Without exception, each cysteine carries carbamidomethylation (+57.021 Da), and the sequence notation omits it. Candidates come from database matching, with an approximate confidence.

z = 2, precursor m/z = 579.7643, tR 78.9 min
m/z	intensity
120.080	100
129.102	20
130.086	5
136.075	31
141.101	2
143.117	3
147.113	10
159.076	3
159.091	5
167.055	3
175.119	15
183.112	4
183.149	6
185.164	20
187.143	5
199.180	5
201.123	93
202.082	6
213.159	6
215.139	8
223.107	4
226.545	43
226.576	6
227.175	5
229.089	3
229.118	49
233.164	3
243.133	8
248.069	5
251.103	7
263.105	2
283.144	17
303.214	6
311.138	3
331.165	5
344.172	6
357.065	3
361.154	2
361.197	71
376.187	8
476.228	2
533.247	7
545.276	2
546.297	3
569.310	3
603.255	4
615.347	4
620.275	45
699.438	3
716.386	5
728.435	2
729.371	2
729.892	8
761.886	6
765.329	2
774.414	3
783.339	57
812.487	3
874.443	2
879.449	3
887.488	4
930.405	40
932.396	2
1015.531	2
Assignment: DLFYSGDWR
Probability correct: 99%
Calculated mass: 1157.5142 Da
Precursor error: -0.1 ppm
Bonds covered: 7 of 8
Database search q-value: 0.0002
Protein match: Tetratricopeptide repeat protein (Ferpe_1288, H9UCX5)
Observed mass: 1157.514 Da
Stretches of unproven order: D1-L2
Marked peaks: 175.119 y1+ | 361.197 y2+ | 476.228 y3+ | 533.247 y4+ | 620.275 y5+ | 783.339 y6+ | 930.405 y7+ | 229.118 b2+ | 376.187 b3+ | 344.172 y2-NH3+ | 603.255 y5-NH3+ | 765.329 y6-H2O+ | 201.123 a2+ | 223.107 internal YS-CO | 251.103 internal YS | 283.144 internal FY-CO | 311.138 internal FY | 120.080 imm. F | 136.075 imm. Y | 159.091 imm. W

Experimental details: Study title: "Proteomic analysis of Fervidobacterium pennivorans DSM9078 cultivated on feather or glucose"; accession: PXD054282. Sample from Fervidobacterium pennivorans DSM 9078. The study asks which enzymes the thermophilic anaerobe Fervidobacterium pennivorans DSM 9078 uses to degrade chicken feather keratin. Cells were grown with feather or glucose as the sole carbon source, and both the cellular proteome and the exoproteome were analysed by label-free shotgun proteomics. Conditions of this sample: strain: DSM 9078; genome: CP003260. Digestion protease: trypsin. Spectra were acquired on Orbitrap Exploris 480.